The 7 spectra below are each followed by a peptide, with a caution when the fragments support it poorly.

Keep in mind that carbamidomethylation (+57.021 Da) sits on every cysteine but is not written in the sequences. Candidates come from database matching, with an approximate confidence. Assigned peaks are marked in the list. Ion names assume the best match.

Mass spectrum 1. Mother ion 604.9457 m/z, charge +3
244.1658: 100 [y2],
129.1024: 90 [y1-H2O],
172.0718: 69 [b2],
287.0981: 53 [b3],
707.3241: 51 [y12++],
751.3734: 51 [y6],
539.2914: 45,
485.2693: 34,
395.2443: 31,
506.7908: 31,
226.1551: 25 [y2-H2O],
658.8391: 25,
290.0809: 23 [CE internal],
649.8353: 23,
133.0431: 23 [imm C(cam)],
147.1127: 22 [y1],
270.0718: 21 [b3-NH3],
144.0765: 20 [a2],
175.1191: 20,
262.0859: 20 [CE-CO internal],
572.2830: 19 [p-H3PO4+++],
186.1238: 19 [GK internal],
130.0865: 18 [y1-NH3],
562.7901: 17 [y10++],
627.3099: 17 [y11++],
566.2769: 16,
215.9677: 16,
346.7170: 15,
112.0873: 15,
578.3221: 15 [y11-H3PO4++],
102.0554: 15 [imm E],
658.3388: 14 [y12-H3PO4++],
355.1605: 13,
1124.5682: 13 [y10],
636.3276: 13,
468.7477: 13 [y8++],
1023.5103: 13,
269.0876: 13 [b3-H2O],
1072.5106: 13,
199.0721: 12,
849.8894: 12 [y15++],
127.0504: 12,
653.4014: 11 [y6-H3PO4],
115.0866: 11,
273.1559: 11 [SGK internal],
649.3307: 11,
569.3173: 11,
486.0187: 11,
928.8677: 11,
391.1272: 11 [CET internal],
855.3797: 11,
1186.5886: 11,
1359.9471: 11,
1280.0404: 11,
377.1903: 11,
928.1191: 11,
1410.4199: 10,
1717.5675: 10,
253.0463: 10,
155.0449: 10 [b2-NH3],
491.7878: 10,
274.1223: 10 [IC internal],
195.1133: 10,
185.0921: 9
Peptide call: NGDICETSGKPKTT(+79.97)PK 75% / NGDICETSGKPKT(+79.97)TPK 20%

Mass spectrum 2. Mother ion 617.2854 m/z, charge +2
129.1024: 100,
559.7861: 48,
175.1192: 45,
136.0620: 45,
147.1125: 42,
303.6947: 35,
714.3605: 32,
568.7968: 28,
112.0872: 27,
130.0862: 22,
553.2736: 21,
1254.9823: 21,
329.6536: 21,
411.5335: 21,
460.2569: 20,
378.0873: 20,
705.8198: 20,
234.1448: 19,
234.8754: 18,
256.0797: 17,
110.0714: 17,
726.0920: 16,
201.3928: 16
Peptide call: no confident match

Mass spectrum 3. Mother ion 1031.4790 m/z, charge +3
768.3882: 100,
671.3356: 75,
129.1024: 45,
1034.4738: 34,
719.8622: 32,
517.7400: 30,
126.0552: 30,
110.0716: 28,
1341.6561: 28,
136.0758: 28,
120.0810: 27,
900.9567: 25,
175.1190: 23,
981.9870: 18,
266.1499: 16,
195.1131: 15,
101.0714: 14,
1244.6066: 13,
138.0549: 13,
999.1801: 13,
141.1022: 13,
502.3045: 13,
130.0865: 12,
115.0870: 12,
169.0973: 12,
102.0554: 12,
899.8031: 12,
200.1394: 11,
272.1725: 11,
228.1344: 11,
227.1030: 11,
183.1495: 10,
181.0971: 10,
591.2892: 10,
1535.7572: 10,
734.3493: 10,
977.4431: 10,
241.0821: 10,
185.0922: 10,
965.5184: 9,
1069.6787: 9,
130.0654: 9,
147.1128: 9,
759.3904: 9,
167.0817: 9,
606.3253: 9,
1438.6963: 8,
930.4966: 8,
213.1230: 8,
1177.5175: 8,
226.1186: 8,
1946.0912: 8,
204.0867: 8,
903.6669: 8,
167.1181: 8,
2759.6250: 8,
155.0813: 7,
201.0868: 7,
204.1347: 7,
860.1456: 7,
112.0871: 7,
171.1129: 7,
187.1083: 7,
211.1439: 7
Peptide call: no confident match

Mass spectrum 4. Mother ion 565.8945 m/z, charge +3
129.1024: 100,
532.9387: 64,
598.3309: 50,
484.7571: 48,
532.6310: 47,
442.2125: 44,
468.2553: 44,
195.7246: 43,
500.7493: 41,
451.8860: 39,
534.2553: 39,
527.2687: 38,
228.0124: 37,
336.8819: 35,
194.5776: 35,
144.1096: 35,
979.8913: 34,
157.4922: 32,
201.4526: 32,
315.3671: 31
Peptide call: no peptide assigned

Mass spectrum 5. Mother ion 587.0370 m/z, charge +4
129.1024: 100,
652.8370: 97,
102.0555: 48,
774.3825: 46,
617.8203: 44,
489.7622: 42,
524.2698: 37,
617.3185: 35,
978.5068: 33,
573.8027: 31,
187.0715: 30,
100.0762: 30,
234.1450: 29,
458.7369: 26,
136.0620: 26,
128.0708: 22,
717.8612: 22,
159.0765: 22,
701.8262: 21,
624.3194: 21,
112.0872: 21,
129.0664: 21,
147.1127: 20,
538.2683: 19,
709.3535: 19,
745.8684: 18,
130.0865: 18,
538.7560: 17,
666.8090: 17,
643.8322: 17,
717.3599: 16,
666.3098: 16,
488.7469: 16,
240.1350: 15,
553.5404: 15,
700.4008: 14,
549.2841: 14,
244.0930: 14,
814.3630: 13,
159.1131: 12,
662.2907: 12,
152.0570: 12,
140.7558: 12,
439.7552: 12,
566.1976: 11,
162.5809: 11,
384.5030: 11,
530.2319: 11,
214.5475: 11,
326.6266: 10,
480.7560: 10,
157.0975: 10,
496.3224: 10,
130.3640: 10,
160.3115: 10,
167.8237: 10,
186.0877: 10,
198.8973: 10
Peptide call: unknown

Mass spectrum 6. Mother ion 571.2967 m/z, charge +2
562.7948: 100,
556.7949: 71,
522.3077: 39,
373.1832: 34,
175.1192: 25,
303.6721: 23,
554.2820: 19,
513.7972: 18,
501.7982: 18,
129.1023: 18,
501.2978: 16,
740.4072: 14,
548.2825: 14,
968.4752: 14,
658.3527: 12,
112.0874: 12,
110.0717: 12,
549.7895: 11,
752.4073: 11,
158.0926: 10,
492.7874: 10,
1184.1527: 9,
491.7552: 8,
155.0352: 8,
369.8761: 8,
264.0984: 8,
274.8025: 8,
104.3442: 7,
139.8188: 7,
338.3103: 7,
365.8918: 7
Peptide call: no reliable match

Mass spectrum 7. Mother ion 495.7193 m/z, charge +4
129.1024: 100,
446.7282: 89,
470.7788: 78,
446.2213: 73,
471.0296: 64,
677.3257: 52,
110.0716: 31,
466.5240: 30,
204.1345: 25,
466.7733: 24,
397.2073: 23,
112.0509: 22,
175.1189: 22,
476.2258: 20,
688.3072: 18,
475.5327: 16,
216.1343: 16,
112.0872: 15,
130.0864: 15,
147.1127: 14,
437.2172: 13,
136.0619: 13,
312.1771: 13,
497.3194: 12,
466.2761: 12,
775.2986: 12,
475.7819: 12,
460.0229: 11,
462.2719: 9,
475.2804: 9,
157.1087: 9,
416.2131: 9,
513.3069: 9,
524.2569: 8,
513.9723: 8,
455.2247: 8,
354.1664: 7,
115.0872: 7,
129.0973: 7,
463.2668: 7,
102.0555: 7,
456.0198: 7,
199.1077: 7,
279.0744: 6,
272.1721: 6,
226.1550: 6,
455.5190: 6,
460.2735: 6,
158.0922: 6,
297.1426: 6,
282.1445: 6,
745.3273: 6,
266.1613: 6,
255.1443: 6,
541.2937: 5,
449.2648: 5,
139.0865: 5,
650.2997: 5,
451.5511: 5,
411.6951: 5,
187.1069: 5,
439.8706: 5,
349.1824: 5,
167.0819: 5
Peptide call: no reliable match

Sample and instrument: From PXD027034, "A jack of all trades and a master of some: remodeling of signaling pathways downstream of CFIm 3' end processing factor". Biological source: Homo sapiens. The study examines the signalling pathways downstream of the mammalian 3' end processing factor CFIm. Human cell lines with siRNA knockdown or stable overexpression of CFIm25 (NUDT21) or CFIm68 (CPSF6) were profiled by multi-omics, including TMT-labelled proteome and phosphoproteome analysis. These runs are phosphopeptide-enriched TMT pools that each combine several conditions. Tandem mass spectra were obtained on Q Exactive HF.